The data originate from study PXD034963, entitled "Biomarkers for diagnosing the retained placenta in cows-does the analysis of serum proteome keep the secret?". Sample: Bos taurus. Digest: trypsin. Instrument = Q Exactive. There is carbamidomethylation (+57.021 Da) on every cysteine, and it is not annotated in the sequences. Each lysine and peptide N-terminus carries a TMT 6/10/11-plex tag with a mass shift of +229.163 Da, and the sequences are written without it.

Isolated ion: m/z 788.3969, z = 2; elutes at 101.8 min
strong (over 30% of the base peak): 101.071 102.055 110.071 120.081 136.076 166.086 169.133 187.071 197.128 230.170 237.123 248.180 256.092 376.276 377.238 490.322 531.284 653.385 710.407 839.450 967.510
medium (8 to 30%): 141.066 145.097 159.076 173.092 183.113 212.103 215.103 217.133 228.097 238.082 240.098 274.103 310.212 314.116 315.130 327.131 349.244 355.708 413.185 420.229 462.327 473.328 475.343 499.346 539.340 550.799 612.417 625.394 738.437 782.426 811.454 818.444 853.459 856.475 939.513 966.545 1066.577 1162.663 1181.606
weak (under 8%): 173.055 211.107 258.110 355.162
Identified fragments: immonium Q (101.071) | immonium E (102.055) | immonium F (120.081) | immonium Y (136.076) | int GT-H2O (141.066) | int TA-CO (145.097) | int GT (159.076) | y1 (166.086) | int DG (173.055) | int TA (173.092) | int GE (187.071) | int VD (215.103) | whole tag (230.170) | y2 (237.123) | int EQ-H2O (240.098) | int DGT-H2O (256.092) | int EQ (258.110) | int DGT (274.103) | int GEQ (315.130) | a1 (349.244) | b1 (377.238) | a2 (462.327) | b2 (490.322) | a3 (625.394) | b3 (653.385) | b4 (710.407) | a5 (811.454) | b5 (839.450) | a6 (939.513) | b6 (967.510) | b7 (1066.577) | b8 (1181.606)
Plausible peptides:
1. FLYGEQVDGTAF 0.99
Share of listed intensity explained: 65%
From protein: Complement C3 (C3, Q2UVX4)
Protein's organism: Bos taurus
Observed mass: 1574.779 Da
Residues whose order the peaks leave open: G9-T10